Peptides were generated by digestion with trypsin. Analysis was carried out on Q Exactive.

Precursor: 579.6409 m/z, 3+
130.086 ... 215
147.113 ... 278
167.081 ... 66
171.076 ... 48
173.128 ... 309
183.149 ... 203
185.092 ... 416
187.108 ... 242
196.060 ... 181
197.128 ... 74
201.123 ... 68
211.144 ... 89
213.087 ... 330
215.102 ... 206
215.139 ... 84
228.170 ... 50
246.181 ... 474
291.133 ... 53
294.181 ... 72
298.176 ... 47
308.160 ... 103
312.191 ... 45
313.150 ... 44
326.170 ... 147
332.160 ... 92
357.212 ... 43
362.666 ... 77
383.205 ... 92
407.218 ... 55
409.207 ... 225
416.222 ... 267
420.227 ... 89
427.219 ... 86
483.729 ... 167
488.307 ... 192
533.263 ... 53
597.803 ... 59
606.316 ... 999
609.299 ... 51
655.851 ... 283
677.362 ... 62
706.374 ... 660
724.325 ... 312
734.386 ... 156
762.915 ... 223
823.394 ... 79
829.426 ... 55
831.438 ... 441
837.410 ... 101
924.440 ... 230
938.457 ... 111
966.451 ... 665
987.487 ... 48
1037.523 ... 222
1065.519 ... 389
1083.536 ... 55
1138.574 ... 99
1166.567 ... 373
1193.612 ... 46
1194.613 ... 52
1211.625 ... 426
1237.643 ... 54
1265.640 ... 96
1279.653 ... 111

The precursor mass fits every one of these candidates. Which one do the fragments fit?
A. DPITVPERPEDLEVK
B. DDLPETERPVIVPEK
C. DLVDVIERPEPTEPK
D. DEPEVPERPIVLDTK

Candidate A.

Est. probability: 99%
Peak labels:
y(10)^2	606.316
y(12)^2	706.374
y(2)	246.181
y(10)	1211.625
a(2)	185.092
b(2)	213.087
int(PERPED)	724.325
int(TV-CO)	173.128
y(11)^2	655.851
y(1)	147.113
b(4)-H2O	409.207
y(13)^2	762.915
y(1)-NH3	130.086
int(PI-CO)	183.149
y(4)	488.307
b(3)	326.170
b(3)-H2O	308.160
int(PER)	383.205
int(PI)	211.144
b(4)	427.219
int(IT)	215.139
int(VP)	197.128
int(PIT-H2O)	294.181
int(TV)	201.123
y(10)-NH3^2	597.803
y(7)	829.426
y(10)-H2O+i	1194.613
int(PERPE)	609.299
y(2)-H2O	228.170
a(3)	298.176
y(10)-H2O	1193.612
int(PIT)	312.191
y(3)-H2O	357.212
Probably co-isolated: DVLPGSAVC[Carbamidomethyl]LK/2 at m/z 579.81, with b(2) 215.102, y(3) 420.227, y(6) 677.362, y(7) 734.386, y(8) 831.438